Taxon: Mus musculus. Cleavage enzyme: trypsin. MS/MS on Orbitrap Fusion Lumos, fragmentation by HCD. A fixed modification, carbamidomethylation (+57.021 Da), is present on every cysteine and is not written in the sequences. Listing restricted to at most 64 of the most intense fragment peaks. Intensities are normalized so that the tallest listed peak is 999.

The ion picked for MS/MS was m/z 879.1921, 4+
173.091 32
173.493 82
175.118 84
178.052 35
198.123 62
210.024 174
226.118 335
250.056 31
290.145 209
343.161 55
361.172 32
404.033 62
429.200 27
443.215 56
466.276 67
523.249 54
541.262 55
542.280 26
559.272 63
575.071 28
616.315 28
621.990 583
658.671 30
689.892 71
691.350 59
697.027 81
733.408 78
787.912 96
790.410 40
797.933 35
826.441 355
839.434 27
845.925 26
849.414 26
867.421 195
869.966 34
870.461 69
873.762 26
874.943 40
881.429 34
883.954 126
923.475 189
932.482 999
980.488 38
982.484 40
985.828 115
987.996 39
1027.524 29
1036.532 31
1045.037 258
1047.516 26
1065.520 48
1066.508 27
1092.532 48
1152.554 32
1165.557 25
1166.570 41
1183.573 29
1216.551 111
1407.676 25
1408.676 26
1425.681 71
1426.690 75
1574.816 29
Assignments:
175.12	y1 +R
290.15	y2 +D
689.89	y12^2
733.41	y13^2 +S
797.93	y14^2 +E
826.44	y15^2 +G
883.95	y16^2 +N[+0.9840]
932.48	y17^2 +P
621.99	y17^3
1045.04	y19^2 +PQ
697.03	y19^3
985.83	y28^3
173.09	b2 +TA
361.17	b4 +ST
559.27	b6 +PT
881.43	b9 +PPQ
982.48	b10 +T
1425.68	b15
923.48	y17-18^2
988.00	y18-17^2
1036.53	y19-17^2
343.16	b4-18
541.26	b6-18
1165.56	b13-18
1407.68	b15-18
874.94	precursor-17^4
198.12	internal PQ-28
226.12	internal PQ
1408.68	b15-18 iso1
1426.69	b15 iso1
Candidate: TASTPTPPQTGGSLEPQPN[+0.9840]GESPQVAVIIRPDDR (confidence 0.90)
Mods: deamidation on N19
Molecular formula: C149H241N43O55
Matched intensity: 71%
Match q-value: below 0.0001
Protein match: Eukaryotic translation initiation factor 4 gamma 1 (Eif4g1, Q6NZJ6)
Taxon: Mus musculus
Observed mass: 3512.739 Da